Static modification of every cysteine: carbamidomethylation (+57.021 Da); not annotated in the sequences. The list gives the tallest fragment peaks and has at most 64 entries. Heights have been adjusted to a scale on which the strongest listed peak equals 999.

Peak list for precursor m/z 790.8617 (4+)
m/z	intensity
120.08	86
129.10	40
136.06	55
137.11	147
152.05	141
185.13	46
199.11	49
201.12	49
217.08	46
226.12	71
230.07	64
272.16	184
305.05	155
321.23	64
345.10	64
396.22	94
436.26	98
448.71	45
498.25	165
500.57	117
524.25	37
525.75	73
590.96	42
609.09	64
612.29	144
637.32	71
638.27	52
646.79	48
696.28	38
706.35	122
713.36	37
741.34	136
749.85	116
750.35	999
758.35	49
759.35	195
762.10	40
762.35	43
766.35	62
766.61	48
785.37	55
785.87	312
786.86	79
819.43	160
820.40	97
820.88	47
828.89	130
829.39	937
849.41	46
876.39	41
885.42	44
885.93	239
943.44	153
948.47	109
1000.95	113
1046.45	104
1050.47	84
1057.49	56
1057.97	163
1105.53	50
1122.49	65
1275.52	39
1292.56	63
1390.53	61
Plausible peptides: {"K[Label:13C(6)15N(2)]ALDSNS[Phospho]LENDDLSAPGR[Label:13C(6)15N(4)]EPGHFNPESR[Label:13C(6)15N(4)]": "leaning, 75%", "K[Label:13C(6)15N(2)]ALDS[Phospho]NSLENDDLSAPGR[Label:13C(6)15N(4)]EPGHFNPESR[Label:13C(6)15N(4)]": "doubtful, 20%"}
Protein match: Leucine-rich repeat flightless-interacting protein 1 (LRRFIP1, Q32MZ4) | Location: 762-789 | Protein's organism: Homo sapiens | Precursor neutral mass: 3159.418 Da
Peak labels for the first candidate:
| m/z | ion |
|---|---|
| 120.08 | imm(F) |
| 185.13 | y1 |
| 201.12 | int LS |
| 217.08 | int ES |
| 226.12 | int APG |
| 230.07 | int ND |
| 272.16 | y2 |
| 321.23 | b3 |
| 345.10 | int NDD |
| 436.26 | b4 |
| 448.71 | y7^2 |
| 498.25 | y4 |
| 500.57 | y13^3 |
| 524.25 | y14^3 |
| 525.75 | y9^2 |
| 590.96 | y16^3 |
| 612.29 | y5 |
| 637.32 | b6 |
| 646.79 | b12-H3PO4^2 |
| 706.35 | b7-H3PO4 |
| 741.34 | y6-H2O |
| 750.35 | y13^2 |
| 759.35 | y6 |
| 766.35 | p-H3PO4^4 |
| 766.61 | p-H3PO4^4 isotope |
| 785.87 | y14^2 |
| 819.43 | b8-H3PO4 |
| 820.88 | y15-NH3^2 |
| 829.39 | y15^2 |
| 885.93 | y16^2 |
| 943.44 | y17^2 |
| 948.47 | b9-H3PO4 |
| 1000.95 | y18^2 |
| 1046.45 | b9 |
| 1050.47 | y9 |
| 1057.97 | y19^2 |
| 1122.49 | y20^2 |
| 1275.52 | b11 |
| 1292.56 | b12-H3PO4 |
| 1390.53 | b12 |

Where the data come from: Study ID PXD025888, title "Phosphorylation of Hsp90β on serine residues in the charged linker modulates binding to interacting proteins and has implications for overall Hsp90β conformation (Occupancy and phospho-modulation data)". Source species: Homo sapiens. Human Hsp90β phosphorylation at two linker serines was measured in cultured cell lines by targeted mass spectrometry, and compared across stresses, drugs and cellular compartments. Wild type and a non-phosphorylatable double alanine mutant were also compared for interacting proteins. The peptides were measured on Orbitrap Fusion.